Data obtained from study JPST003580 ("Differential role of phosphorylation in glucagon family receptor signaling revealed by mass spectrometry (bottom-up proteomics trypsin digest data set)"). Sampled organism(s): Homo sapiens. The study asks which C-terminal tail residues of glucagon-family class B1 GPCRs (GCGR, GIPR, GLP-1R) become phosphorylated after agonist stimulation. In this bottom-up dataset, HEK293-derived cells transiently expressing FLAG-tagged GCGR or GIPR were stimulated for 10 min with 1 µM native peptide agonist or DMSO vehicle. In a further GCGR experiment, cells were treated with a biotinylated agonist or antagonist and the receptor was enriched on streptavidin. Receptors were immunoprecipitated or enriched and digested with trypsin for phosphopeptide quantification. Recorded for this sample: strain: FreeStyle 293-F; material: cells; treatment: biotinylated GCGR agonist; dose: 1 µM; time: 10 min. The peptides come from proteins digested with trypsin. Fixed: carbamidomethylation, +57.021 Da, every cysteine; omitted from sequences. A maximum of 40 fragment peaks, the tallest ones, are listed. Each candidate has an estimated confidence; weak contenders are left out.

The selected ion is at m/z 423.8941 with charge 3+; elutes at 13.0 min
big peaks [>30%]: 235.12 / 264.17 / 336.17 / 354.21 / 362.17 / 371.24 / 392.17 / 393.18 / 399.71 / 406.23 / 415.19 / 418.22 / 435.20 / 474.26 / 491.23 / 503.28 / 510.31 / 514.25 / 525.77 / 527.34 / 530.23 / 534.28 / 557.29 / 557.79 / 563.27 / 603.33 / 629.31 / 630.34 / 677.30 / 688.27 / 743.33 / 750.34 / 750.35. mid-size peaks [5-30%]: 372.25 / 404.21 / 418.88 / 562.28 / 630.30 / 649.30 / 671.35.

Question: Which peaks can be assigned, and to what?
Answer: y3+ at 371.24, y4+ at 527.34, y4++ at 264.17, y9++ at 557.29, b3+ at 415.19, b4+ at 514.25, b6+ at 743.33, y3-NH3+ at 354.21, y4-NH3+ at 510.31, precursor-NH3+++ at 418.22

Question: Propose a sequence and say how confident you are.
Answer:
1. REEVNDRPVR	99%